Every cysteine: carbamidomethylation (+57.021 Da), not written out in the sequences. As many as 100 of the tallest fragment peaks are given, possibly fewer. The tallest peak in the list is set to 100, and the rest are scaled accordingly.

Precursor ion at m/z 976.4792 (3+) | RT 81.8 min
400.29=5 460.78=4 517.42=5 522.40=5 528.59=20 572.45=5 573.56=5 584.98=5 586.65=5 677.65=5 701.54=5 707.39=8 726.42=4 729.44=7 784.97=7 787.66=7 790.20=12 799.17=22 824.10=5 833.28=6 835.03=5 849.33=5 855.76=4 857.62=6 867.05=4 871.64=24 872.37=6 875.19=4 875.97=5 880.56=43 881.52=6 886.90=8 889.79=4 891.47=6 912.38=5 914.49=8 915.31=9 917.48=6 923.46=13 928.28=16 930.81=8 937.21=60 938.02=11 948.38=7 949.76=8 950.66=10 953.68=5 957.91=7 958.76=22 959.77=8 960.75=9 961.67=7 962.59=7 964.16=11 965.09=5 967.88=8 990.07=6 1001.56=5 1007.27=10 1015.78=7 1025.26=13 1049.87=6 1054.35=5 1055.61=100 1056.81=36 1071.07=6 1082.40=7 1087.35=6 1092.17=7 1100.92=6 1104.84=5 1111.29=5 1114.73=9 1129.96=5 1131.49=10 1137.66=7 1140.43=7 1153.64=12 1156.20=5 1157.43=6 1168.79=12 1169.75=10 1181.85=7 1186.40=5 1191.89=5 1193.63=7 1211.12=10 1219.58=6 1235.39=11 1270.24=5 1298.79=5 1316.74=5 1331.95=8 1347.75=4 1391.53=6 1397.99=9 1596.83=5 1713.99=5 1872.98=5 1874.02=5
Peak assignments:
  572.45 y5
  701.54 y6 +E
  958.76 y9 +GAE
  1055.61 y10 +P
  528.59 y10^2
  1168.79 y11 +L
  1331.95 y12 +Y
  400.29 b4
  1137.66 b10
  1596.83 b13 +CWL
  799.17 b13^2
  880.56 b14^2 +Y
  1872.98 b15 +L
  937.21 b15^2
  1049.87 b18^2 +PGA
  1235.39 b21^2 +EEL
  790.20 b13-18^2
  871.64 b14-18^2
  928.28 b15-18^2
  959.77 y9 isotope
  1169.75 y11 isotope
  1874.02 b15 isotope
Putative peptide: TGIQELGHN[Deamidated]WCWLYLPGAEELGINR
Confidence: moderate, 65%
Other candidates: TGIQ[Deamidated]ELGHNWCWLYLPGAEELGINR (very weak, 10%)

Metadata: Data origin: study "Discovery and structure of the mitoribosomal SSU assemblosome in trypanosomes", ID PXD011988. In terms of species, the sample is from Trypanosoma brucei brucei TREU927. Experimental condition: strain: TREU927; material: affinity-purified mitoribosomal small subunit assembly intermediate. Protease for the digest: trypsin. Run on LTQ Orbitrap Elite. Expect fragment mass errors of up to 0.5 m/z.